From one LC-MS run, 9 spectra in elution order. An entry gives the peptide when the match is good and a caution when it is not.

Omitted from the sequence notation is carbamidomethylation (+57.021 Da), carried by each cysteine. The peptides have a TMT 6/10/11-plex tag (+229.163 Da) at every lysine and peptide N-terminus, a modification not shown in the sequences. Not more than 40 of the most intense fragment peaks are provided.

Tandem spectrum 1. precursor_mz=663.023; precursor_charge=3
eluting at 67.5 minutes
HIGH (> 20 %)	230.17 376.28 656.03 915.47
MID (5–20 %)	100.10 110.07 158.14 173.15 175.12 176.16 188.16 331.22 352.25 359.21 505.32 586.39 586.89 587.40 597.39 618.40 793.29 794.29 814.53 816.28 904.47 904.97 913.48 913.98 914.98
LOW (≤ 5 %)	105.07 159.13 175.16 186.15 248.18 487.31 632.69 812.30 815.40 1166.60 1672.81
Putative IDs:
- ECCDKPVLEK with a sodium ion in place of a proton (+21.982 Da); the site is not settled, probability 0.90
Assigned peaks:
ion	m/z
intact tag	230.17
a1	331.22
b1	359.21
y1	376.28
y2-H2O	487.31
y2	505.32
y6^2	586.39
y6^2 isotope	586.89
y6^2 2nd isotope	587.40
y3	618.40
y5	814.53
b4	816.28

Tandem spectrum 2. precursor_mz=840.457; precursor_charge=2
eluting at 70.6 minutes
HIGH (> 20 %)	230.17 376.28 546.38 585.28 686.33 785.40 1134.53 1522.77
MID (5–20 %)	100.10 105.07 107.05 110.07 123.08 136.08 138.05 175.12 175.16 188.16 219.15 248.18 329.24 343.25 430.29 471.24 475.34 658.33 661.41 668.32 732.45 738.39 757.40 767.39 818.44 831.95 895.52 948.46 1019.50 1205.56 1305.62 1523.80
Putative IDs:
- EGTTYHTDAVK, probability 0.55
- something else, probability 0.45
Assigned peaks:
ion	m/z
Imm-H	110.07
Imm-Y	136.08
intact tag	230.17
y1	376.28
y2	475.34
y3	546.38
y4	661.41
prec-NH3^2	831.95
b7	1019.50
b8	1134.53
b9	1205.56

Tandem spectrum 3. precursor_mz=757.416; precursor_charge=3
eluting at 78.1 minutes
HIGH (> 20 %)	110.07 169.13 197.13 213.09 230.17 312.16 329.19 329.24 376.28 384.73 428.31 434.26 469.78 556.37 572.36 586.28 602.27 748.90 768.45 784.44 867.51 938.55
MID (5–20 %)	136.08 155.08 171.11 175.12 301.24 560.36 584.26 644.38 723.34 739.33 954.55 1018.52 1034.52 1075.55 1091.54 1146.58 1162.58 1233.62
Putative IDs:
- VVQPDVAVAAGPVVHP[Oxidation]CPGR, probability 0.45
- VVQPDVAVAAGPVVHPCP[Oxidation]GR, probability 0.10
- VVQPDVAVAAGPVVH[Oxidation]PCPGR, probability 0.10
- VVQPDVAVAAGP[Oxidation]VVHPCPGR, probability 0.05
- something else, probability 0.30
Assigned peaks, assuming the first:
ion	m/z
Imm-H	110.07
internal GP	155.08
internal PV-CO	169.13
internal VA	171.11
y1	175.12
internal PV	197.13
internal PD	213.09
intact tag	230.17
a1	301.24
y3	329.19
b1	329.24
b2	428.31
b3	556.37
y5	602.27
y6	739.33
b5	768.45
b6	867.51
b7	938.55
y9	1034.52
y10	1091.54
y11	1162.58
y12	1233.62

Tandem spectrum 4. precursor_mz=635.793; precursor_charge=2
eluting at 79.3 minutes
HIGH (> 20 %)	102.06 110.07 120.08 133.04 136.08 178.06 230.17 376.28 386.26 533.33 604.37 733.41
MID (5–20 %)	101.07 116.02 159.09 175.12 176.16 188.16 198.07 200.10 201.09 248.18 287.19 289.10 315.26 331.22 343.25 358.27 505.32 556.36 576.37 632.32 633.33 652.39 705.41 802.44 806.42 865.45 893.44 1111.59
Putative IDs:
- GVFAECCQA, probability 0.99
Chemical formula: C50[13C]4H84N13[15N]O17S2; Explained intensity: 60%; Order not fixed by the main ion series: C7-A9
Assigned peaks:
ion	m/z
Imm-Q	101.07
Imm-E	102.06
Imm-F	120.08
Imm-C(cam)	133.04
y2-H2O	200.10
y2-NH3	201.09
intact tag	230.17
b1	287.19
a2	358.27
b2	386.26
b3	533.33
a4	576.37
b4	604.37
a5	705.41
b5	733.41
a6	865.45
b6	893.44

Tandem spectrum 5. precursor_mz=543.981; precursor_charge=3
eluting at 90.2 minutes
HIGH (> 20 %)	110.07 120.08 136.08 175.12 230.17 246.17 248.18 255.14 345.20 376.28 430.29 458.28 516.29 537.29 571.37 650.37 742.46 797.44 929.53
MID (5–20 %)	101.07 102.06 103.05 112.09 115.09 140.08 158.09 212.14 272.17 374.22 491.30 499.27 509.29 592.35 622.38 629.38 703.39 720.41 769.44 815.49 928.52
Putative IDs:
- SGYLFIQTDK, probability 0.99
Chemical formula: C70[13C]8H122N14[15N]2O21; Explained intensity: 44%; Order not fixed by the main ion series: S1-G2
Assigned peaks:
ion	m/z
Imm-Q	101.07
Imm-F	120.08
Imm-Y	136.08
intact tag	230.17
b2	374.22
y1	376.28
y2	491.30
a3	509.29
b3	537.29
y3	592.35
a4	622.38
b4	650.37
y4-NH3	703.39
y4	720.41
a5	769.44
b5	797.44
y5-H2O	815.49

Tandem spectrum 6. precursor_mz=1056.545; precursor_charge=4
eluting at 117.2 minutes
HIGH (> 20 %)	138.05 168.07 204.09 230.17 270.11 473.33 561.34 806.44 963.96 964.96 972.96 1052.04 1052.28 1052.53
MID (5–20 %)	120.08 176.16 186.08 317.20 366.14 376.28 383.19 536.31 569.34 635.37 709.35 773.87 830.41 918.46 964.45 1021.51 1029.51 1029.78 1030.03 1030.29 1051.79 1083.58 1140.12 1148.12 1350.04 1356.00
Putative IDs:
- SQCLAEVERDELP[Oxidation]GDLPSLAADFVEDKEVCK, probability 0.35
- something else, probability 0.65
Assigned peaks:
ion	m/z
Imm-F	120.08
intact tag	230.17
b1	317.20
y1	376.28
internal GDLP	383.19
y2	536.31
y5^2	561.34
y3	635.37
b10^2	709.35
b11^2	773.87
y9^2	806.44
b12^2	830.41
b6	918.46
b15-H2O^2	963.96
b15-NH3^2	964.45
b15^2	972.96
b16^2	1029.51
prec-H2O^4	1052.04
prec-NH3^4	1052.28
prec-NH3^4 isotope	1052.53
y15^2	1083.58
y16^2	1140.12

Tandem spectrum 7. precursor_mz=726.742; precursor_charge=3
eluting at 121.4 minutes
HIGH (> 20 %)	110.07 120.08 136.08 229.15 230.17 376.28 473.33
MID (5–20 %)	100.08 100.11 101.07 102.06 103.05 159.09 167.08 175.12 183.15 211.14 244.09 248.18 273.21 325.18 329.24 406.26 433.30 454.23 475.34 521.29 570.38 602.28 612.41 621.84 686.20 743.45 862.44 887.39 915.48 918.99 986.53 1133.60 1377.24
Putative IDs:
- VVSLDENFHPLNELIPL, probability 0.85
- something else, probability 0.15
Chemical formula: C98[13C]4H161N22[15N]O29; Explained intensity: 58%; Order not fixed by the main ion series: V2-D5, E6-N7, H9-E13, P16-L17
Assigned peaks:
ion	m/z
Imm-E	102.06
Imm-H	110.07
Imm-F	120.08
y2-H2O	211.14
y2	229.15
intact tag	230.17
internal EN	244.09
internal PLN	325.18
b1	329.24
internal PLNE	454.23
b5	743.45
b13^2	862.44
b14^2	918.99
b7	986.53
b8	1133.60

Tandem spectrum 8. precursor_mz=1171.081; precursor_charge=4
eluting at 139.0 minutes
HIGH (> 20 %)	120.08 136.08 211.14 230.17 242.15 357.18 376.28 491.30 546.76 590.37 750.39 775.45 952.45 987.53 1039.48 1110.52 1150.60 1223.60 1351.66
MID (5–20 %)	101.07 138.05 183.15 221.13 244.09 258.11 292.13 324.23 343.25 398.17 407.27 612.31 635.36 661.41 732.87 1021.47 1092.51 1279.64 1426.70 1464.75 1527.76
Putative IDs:
- IYEDSDSALQLQDFYQEVAN[Deamidated]PLLTAVTFEYPDNAVDK, probability 0.50
- IYEDSDSALQLQDFYQEVANPLLTAVTFEYPDNAVDK isolated at M+1, probability 0.15
- IYEDSDSALQLQDFYQ[Deamidated]EVANPLLTAVTFEYPDNAVDK, probability 0.10
- IYEDSDSALQLQ[Deamidated]DFYQEVANPLLTAVTFEYPDNAVDK, probability 0.10
Assigned peaks, assuming the first:
ion	m/z
Imm-Q	101.07
Imm-F	120.08
Imm-Y	136.08
internal PL-CO	183.15
internal PL	211.14
intact tag	230.17
internal LQ	242.15
internal QD	244.09
internal QE	258.11
internal YQ	292.13
internal PLL	324.23
b1	343.25
internal LQD	357.18
y1	376.28
internal PDNA	398.17
y2	491.30
y3	590.37
b3	635.36
y4	661.41
b4	750.39
y5	775.45
b6	952.45
y7	987.53
b7-H2O	1021.47
b7	1039.48
b8-H2O	1092.51
b8	1110.52
y8	1150.60
b9	1223.60
y9	1279.64
b10	1351.66
y10	1426.70
b11	1464.75
y11	1527.76

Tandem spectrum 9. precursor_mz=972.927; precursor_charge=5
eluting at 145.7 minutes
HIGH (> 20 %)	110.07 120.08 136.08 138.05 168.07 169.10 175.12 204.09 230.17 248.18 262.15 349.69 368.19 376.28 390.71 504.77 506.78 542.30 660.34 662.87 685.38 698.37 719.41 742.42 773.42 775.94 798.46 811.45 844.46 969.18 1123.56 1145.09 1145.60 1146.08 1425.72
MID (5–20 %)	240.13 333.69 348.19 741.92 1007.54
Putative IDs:
- VESDIAPAAQLLIYAILPN[Deamidated]GEIVADTEKLEIENCFANK, probability 0.45
- VESDIAPAAQLLIYAILPNGEIVADTEKLEIEN[Deamidated]CFANK, probability 0.05
- VESDIAPAAQLLIYAILPNGEIVADTEKLEIENCFAN[Deamidated]K, probability 0.05
- something else, probability 0.45
Assigned peaks, assuming the first:
ion	m/z
Imm-F	120.08
Imm-Y	136.08
intact tag	230.17
internal APA	240.13
internal IYA	348.19
internal PAAQ	368.19
y1	376.28
b4	660.34
y13^3	685.38
b5	773.42
b6	844.46
y21^2	1425.72

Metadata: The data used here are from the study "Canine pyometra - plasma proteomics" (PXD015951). Species sampled: Canis lupus familiaris. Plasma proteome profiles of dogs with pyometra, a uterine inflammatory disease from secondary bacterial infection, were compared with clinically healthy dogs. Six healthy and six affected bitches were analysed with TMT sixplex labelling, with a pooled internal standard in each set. Sample conditions: material: blood plasma. Digestion enzyme: trypsin. Spectrometer: Q Exactive Plus.